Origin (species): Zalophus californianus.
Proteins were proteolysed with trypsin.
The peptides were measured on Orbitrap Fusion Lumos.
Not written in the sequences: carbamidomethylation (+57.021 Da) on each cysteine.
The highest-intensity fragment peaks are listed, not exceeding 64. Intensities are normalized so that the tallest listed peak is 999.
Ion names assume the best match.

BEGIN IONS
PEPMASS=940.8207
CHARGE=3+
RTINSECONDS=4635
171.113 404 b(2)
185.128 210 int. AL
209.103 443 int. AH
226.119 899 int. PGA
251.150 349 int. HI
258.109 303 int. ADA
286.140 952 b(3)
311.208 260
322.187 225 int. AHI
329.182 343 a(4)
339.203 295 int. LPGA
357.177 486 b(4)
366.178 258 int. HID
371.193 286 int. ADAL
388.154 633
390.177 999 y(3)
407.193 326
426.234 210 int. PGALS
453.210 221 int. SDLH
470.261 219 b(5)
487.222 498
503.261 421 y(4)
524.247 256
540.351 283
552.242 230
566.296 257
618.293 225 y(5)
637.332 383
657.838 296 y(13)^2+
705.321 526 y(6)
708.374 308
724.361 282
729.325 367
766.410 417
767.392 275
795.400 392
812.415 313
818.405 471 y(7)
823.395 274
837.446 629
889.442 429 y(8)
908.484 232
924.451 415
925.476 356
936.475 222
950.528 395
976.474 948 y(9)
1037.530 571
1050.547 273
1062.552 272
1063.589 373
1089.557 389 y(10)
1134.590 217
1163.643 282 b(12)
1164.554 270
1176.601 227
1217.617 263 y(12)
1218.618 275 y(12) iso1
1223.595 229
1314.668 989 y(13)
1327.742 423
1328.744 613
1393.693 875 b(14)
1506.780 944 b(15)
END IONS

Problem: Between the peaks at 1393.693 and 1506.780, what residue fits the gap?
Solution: That is a gap of 113.087, so it matches leucine or isoleucine (L/I) (residue mass 113.084).

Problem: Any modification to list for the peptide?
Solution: Nope.

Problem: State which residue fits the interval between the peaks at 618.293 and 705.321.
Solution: Gap of 87.028 observed, consistent with residue mass 87.032 for serine (S).

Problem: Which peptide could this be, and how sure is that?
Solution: VADALTTAVAHIDDLPGALSALSDLHAY 0.99

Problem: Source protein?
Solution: Hemoglobin subunit alpha (HBA1, A0A6J2EM93), residues 63 to 90.

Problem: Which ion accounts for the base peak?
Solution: The m/z 390.177 peak is y(3), meaning the last 3 residues (HAY), charge 1+.

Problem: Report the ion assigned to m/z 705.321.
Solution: You are looking at y(6) at m/z 705.321, which corresponds to the last 6 residues (SDLHAY), charge 1+.

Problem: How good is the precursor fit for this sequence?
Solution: The theoretical m/z is 940.8187, which gives an error of +2.2 ppm.